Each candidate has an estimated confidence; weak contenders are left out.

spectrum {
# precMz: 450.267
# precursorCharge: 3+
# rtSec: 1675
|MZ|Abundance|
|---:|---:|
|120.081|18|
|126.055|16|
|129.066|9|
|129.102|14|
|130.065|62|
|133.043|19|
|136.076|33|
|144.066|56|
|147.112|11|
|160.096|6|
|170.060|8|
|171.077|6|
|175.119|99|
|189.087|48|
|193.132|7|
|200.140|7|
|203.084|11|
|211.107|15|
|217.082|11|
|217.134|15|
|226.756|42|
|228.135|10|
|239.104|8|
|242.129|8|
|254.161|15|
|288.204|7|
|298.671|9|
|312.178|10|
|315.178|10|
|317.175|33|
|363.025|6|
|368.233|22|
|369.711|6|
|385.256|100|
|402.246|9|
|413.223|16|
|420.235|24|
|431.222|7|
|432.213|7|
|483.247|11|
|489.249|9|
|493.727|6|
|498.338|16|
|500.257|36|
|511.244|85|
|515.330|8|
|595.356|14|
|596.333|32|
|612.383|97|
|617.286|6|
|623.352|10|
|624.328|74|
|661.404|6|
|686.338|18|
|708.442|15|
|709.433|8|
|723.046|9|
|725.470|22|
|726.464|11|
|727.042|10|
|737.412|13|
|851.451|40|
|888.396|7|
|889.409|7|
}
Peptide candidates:
- RPPC[Carbamidomethyl]ILNIPLR 99%
Matched intensity: 51%; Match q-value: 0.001; Stretches of unproven order: R1-P2, P3-C4
What each peak is: 385.256: y3; 175.119: y1; 612.383: y5; 511.244: b4; 624.328: b5; 851.451: b7; 596.333: a5; 368.233: y3-NH3; 725.470: y6; 133.043: immonium C(cam); 498.338: y4; 254.161: b2; 708.442: y6-NH3; 595.356: y5-NH3; 737.412: b6; 483.247: a4; 228.135: internal-LN; 200.140: internal-LN-CO; 288.204: y2; 193.132: y3²⁺

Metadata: Sample conditions: material: venom (pooled per species); extract: in-solution tryptic digest (FASP); setting: wild-caught, Amazon rainforest. Proteolysis was carried out with trypsin. Mass spectrometer used: Orbitrap Exploris 480.